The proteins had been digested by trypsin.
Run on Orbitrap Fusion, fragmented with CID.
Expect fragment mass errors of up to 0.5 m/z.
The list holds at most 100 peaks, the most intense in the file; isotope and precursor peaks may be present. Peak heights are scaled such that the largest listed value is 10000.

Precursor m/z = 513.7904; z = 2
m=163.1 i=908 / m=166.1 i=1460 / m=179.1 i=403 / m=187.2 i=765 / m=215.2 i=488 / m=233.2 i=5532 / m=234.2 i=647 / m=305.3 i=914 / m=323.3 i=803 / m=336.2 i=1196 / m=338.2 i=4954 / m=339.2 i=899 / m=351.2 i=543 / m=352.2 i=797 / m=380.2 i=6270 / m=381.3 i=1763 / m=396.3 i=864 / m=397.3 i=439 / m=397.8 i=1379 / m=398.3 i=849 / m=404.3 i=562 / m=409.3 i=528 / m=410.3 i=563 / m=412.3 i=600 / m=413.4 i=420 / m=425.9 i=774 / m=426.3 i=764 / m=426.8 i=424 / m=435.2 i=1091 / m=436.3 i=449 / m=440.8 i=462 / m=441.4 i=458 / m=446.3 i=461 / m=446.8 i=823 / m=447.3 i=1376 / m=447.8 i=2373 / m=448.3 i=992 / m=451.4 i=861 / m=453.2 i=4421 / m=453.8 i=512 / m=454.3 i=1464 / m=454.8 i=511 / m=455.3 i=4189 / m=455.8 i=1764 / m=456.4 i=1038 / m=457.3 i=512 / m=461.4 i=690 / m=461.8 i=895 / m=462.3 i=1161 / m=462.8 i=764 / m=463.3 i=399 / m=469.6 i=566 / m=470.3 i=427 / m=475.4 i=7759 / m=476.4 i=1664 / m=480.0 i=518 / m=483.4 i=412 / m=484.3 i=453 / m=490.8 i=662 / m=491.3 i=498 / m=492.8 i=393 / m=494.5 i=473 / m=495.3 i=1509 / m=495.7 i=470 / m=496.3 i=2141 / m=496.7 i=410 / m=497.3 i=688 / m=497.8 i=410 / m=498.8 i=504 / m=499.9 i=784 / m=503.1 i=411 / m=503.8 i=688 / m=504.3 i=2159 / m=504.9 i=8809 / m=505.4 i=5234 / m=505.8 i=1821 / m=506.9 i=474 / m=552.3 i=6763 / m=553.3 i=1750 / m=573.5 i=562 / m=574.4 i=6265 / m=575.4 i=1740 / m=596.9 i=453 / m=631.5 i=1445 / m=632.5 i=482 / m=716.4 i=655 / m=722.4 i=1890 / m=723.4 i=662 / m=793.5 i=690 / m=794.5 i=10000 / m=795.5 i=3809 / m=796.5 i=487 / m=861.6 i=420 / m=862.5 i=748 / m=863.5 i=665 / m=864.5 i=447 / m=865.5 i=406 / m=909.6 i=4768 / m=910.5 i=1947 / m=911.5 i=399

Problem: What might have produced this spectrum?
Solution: (itraq8)-GIVGYDV 90%

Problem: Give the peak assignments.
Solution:
233.2,y(2)
396.3,y(3)
453.2,y(4)
552.3,y(5)
475.4,b(2)
574.4,b(3)
631.5,b(4)
794.5,b(5)
909.6,b(6)
215.2,y(2)-H2O
435.2,y(4)-H2O
447.3,a(2)
504.9,precursor-H2O++
436.3,y(4)-H2O 13C
476.4,b(2) 13C
553.3,y(5) 13C
575.4,b(3) 13C
632.5,b(4) 13C
795.5,b(5) 13C
910.5,b(6) 13C